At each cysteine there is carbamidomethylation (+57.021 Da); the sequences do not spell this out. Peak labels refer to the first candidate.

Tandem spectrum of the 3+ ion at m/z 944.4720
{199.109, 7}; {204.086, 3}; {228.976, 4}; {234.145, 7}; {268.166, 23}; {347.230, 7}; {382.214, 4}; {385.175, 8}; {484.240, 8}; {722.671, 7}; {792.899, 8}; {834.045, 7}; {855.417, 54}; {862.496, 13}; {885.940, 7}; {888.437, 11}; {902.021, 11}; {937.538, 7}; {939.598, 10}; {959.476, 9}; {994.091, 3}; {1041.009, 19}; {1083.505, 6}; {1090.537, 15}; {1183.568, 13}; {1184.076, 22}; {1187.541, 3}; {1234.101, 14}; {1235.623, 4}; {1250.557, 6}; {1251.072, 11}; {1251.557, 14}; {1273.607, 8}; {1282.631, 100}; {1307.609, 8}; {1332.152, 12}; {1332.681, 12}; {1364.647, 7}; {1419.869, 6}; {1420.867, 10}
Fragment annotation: 234.145 y2 +SK | 347.230 y3 +L | 792.899 y14^2 | 885.940 y16^2 +AD | 959.476 y17^2 +F | 1041.009 y18^2 +Y | 1090.537 y19^2 +V | 1183.568 y21^2 +GE | 1234.101 y22^2 +T | 1282.631 y23^2 +P | 855.417 y23^3 | 1332.152 y24^2 +V | 888.437 y24^3 | 268.166 b3 +APV | 1332.681 y12-18 | 1273.607 y23-18^2 | 199.109 PT internal | 385.175 PTGE internal | 484.240 PTGEV internal | 1184.076 y21^2 isotope
Possible peptides:
- APVPTGEVYFADSFDRGSLSGW(+31.99)ILSK, probability 0.35
- something unlisted, probability 0.65

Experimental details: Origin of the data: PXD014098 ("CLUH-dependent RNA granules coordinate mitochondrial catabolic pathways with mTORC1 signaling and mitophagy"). This sample is of Mus musculus origin. Sample details: material: primary hepatocytes; genotype: liver-specific Cluh knockout. The peptides result from digestion with trypsin. The instrument was Q Exactive, and the fragmentation method was HCD.